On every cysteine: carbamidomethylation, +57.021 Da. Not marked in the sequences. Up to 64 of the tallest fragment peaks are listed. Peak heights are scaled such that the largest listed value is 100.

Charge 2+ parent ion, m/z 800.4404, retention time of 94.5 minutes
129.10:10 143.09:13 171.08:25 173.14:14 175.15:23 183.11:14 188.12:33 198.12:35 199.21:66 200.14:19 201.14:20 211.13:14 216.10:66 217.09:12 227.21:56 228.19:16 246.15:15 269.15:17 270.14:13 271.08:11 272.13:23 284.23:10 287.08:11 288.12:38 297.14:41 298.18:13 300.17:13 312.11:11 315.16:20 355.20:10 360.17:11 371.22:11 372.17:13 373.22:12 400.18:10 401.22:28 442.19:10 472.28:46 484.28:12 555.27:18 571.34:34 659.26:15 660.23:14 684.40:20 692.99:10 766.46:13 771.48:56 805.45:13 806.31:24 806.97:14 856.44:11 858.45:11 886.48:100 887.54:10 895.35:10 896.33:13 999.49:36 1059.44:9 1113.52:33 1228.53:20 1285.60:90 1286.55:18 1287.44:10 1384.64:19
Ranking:
1) NTVGDNLDSLVAILR | near certain
Mods: none
Formula: C68H118N20O24
Calculated mass: 1598.8628 Da
Mass error: +2.2 ppm
Bond coverage: 13 of 14
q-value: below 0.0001
Precursor neutral mass: 1598.866 Da
Stretches of unproven order: N1-T2
Marked peaks: 175.15 y1, 288.12 y2, 401.22 y3, 472.28 y4, 571.34 y5, 684.40 y6, 771.48 y7, 886.48 y8, 999.49 y9, 1113.52 y10, 1228.53 y11, 1285.60 y12, 1384.64 y13, 692.99 y13++, 216.10 b2, 315.16 b3, 372.17 b4, 198.12 b2-H2O, 297.14 b3-H2O, 355.20 b4-NH3, 188.12 a2, 287.08 a3, 887.54 y8 iso1, 1286.55 y12 iso1

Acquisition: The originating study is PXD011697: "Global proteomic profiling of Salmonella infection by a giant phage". Biological source: Salmonella phage SPN3US. Experimental condition: material: cells; medium: M9CA medium with glucose. Proteins were cut into peptides with trypsin. Note that the instrument was Orbitrap Fusion Lumos. Low-resolution MS/MS; allow 0.5 m/z on fragment masses.